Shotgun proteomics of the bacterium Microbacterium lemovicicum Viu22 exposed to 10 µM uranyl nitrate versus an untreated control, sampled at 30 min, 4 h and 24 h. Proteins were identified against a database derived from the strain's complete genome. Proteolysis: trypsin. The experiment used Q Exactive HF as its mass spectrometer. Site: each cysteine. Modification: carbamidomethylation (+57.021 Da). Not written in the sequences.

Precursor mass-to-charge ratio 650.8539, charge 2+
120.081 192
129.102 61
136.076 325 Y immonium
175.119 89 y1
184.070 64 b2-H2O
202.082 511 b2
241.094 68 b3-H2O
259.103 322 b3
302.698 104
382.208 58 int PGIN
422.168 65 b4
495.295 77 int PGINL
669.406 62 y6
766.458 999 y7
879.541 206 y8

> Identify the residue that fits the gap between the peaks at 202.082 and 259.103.
The gap is 57.021, which matches glycine (G), residue mass 57.021.

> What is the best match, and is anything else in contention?
1. NSGYLPGINLPR: near certain, 99%